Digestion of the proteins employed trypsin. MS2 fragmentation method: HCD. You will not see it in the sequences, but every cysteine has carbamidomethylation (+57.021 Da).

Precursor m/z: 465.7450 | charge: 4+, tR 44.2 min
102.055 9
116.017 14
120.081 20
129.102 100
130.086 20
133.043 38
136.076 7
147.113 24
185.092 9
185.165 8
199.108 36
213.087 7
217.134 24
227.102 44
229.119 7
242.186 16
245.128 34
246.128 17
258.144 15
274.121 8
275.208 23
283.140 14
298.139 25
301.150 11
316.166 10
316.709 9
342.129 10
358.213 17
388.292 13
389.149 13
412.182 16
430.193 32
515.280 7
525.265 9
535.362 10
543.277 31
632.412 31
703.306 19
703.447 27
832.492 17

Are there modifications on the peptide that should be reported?
Yes, it bears deamidation on N1.

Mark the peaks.
E immonium = 102.055, F immonium = 120.081, y1-H2O = 129.102, y1-NH3 = 130.086, C(cam) immonium = 133.043, y1 = 147.113, internal DP-CO = 185.092, internal PE-CO = 199.108, internal DP = 213.087, internal PF-CO = 217.134, internal PE = 227.102, internal LD = 229.119, internal LK = 242.186, internal PF = 245.128, internal IC-CO = 246.128, internal KE = 258.144, internal IC = 274.121, y2 = 275.208, b3-H2O = 283.140, internal PEA = 298.139, b3 = 301.150, internal APF = 316.166, y5++ = 316.709, internal DPE = 342.129, internal PFL = 358.213, y3 = 388.292, internal CLD = 389.149, b4-H2O = 412.182, b4 = 430.193, a5 = 515.280, b5-H2O = 525.265, y4 = 535.362, b5 = 543.277, y5 = 632.412, b6 = 703.306, y6 = 703.447, y7 = 832.492

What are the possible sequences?
N[+0.9840]GKEICLDPEAPFLKK (prob. 99%)

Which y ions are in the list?
y1, y2, y3, y4, y5, y6 and y7.

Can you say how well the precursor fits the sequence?
The error is +0.5 ppm relative to the theoretical m/z of 465.7447.

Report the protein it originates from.
C-X-C motif chemokine 5 (CXCL5, P42830), residues 86 to 101.